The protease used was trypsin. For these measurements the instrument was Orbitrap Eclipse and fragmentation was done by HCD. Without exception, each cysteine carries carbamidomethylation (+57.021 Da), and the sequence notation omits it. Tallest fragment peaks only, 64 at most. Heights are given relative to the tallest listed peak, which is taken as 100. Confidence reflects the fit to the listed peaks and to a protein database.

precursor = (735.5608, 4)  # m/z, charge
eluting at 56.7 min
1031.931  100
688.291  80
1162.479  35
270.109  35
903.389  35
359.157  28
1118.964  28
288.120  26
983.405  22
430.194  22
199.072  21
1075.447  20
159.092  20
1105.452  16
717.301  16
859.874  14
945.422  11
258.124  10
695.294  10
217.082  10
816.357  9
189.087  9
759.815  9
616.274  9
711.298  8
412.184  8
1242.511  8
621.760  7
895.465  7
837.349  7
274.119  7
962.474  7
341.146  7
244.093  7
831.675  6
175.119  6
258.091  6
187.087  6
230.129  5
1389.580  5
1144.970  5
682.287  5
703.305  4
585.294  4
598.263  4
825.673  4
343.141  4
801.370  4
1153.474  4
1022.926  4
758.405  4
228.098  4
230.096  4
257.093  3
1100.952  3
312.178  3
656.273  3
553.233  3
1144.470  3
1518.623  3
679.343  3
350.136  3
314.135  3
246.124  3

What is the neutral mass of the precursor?
Result 2938.214 Da; calc: (m/z − 1.00728) × 4.

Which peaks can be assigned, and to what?
175.119  y(1)
312.178  y(2)
585.294  y(4)
801.370  y(6)
945.422  y(8)
1105.452  y(9)
553.233  y(9) 2+
1242.511  y(10)
621.760  y(10) 2+
1389.580  y(11)
695.294  y(11) 2+
1518.623  y(12)
759.815  y(12) 2+
816.357  y(13) 2+
859.874  y(14) 2+
903.389  y(15) 2+
983.405  y(16) 2+
1031.931  y(17) 2+
688.291  y(17) 3+
1075.447  y(18) 2+
717.301  y(18) 3+
1118.964  y(19) 2+
1162.479  y(20) 2+
837.349  y(21) 3+
217.082  b(2)
288.120  b(3)
359.157  b(4)
430.194  b(5)
616.274  b(6)
703.305  b(7)
1022.926  y(17)-H2O 2+
1153.474  y(20)-H2O 2+
199.072  b(2)-H2O
270.109  b(3)-H2O
341.146  b(4)-H2O
412.184  b(5)-H2O
598.263  b(6)-H2O
189.087  a(2)
230.096  internal PC-CO
230.129  internal AW-CO
246.124  internal WS-CO
258.091  internal PC
258.124  internal AW
274.119  internal WS
159.092  Imm-W

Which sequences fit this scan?
DTAAAWSSSPCSSLEFHCGSSECIHR
Estimated confidence: 99%

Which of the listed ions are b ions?
b2, b3, b4, b5, b6 and b7.

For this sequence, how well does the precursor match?
Error +2.5 ppm vs. calculated m/z 735.5590.